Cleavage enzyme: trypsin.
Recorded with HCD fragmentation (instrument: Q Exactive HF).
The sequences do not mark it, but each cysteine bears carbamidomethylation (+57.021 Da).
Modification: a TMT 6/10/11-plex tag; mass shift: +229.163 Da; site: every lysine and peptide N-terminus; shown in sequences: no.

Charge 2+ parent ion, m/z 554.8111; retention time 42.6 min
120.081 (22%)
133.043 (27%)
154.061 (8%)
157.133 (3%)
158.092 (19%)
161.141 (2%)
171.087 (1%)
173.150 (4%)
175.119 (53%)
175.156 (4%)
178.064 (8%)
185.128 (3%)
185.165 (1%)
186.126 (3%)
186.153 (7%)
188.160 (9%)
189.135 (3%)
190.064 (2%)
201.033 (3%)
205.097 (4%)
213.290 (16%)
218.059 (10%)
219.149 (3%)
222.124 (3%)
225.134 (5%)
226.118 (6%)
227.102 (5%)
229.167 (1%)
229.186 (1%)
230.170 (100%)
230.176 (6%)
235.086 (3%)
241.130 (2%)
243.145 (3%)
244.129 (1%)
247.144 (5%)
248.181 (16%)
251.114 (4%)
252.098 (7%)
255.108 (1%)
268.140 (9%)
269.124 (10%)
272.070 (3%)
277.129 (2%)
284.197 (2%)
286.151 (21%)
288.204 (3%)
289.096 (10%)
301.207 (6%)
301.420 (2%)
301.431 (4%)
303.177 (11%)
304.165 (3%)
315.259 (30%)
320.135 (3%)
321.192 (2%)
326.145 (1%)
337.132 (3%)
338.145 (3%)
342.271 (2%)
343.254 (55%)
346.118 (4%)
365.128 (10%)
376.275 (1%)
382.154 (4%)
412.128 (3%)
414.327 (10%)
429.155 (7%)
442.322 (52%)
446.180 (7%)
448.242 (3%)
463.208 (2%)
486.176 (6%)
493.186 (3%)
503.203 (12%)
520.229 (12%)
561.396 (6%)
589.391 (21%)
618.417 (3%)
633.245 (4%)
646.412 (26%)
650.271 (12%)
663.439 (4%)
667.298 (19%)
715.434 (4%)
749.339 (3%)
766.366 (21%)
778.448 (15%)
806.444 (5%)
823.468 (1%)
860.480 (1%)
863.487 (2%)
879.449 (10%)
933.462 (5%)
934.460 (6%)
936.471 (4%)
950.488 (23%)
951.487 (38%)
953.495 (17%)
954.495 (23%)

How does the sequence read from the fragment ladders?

Since the precursor at m/z 554.8111 has charge 2+, its neutral mass is 1107.608 Da.

Beginning at water plus a proton (19.018), read the y ions from the C-terminus:
y1 175.119: +156.101 = R
y2 303.177: +128.058 = Q
y3 463.208: +160.031 = C(+57.02)
y4 520.229: +57.021 = G
y5 667.298: +147.069 = F
y6 766.366: +99.068 = V
Intact peptide (MH+) less the final y ion: 342.25 = L/I with the terminal +229.16

b series | from N-terminus | start H+ (1.007):
b1 343.254: +342.247 = L/I with the terminal +229.16
b2 442.322: +99.068 = V
b3 589.391: +147.069 = F
b4 646.412: +57.021 = G
b5 806.444: +160.032 = C(+57.02)
What remains between the final b ion and the whole peptide (MH+, less water)? 284.16 = a gap that may be Q + R (this step gives no order)

For the matched peptide, LVFGCQR, the calculated mass is 1107.606 Da. The masses do not tell L from I, so that choice is not read from the ladders.

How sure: almost certain
Marked peaks: 230.170 (intact tag), 343.254 (b1), 175.119 (y1), 442.322 (b2), 315.259 (a1), 133.043 (imm. C(cam)), 646.412 (b4), 120.081 (imm. F), 589.391 (b3), 766.366 (y6), 286.151 (y2-NH3), 667.298 (y5), 158.092 (y1-NH3), 778.448 (a5), 650.271 (y5-NH3), 503.203 (y4-NH3), 520.229 (y4), 303.177 (y2), 365.128 (internal FGC), 414.327 (a2), 289.096 (internal CQ), 218.059 (internal GC), 446.180 (y3-NH3), 561.396 (a3), 247.144 (internal VF), 806.444 (b5), 346.118 (internal GCQ), 205.097 (internal FG), 304.165 (internal VFG), 493.186 (internal FGCQ), 749.339 (y6-NH3), 219.149 (internal VF-CO), 618.417 (a4), 190.064 (internal GC-CO), 463.208 (y3)